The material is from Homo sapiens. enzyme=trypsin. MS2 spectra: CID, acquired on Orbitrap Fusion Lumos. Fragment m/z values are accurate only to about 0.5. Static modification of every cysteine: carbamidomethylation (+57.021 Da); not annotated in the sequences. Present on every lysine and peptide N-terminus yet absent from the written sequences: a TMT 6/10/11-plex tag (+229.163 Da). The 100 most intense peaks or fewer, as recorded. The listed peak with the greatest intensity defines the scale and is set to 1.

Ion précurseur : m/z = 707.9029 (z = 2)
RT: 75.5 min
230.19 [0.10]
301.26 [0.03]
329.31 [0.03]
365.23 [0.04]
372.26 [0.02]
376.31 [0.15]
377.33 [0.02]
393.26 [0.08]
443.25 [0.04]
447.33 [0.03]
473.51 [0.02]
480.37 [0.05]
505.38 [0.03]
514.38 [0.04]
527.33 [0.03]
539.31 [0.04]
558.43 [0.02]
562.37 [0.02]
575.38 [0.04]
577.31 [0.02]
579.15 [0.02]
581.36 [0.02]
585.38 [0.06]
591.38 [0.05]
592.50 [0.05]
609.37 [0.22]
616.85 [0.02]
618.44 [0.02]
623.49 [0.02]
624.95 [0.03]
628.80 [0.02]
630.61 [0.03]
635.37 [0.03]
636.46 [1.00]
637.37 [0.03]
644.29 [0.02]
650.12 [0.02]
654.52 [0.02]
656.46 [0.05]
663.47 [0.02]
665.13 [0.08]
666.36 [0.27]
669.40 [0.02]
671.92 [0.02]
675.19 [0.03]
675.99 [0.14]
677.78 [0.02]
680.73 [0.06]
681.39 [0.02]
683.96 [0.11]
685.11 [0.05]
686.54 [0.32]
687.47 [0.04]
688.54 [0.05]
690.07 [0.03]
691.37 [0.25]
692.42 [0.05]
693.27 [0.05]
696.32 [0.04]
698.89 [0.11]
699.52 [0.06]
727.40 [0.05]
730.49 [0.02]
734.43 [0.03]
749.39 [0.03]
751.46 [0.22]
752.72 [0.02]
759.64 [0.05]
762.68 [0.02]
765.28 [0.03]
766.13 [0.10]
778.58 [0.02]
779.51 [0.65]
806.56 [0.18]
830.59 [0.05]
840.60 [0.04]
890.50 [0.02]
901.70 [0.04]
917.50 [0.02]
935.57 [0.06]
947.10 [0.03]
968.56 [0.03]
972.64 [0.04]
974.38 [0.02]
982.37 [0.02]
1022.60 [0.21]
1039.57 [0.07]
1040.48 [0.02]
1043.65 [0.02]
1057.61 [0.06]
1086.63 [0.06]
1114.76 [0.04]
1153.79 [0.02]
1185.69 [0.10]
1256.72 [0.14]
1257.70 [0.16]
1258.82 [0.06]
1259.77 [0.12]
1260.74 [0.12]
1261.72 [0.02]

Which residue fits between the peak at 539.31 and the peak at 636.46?
The gap amounts to 97.15; the matching residue is proline (P) at residue mass 97.05.

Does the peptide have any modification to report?
No, there is none to report.

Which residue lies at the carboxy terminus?
It is lysine (K).

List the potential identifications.
1) YSEGIPYK [secure]

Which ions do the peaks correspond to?
a1 = 365.23, y1 = 376.31, y1 M+1 = 377.33, b1 = 393.26, b2 = 480.37, y2 = 539.31, a3 = 581.36, b3-H2O = 591.38, b3 = 609.37, y3-H2O = 618.44, y3 = 636.46, y3 M+1 = 637.37, b4 = 666.36, prec-H2O++ = 698.89, a5 = 751.46, b5 = 779.51, y5 = 806.56, y6 = 935.57, y7 = 1022.60, b7 = 1039.57, b7 M+1 = 1040.48

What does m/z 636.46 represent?
m/z 636.46, ion y3, the last 3 residues (PYK), charge 1+.

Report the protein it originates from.
BCLAF1 and THRAP3 family member 3 (BCLAF3, A2AJT9), residues 116 to 123.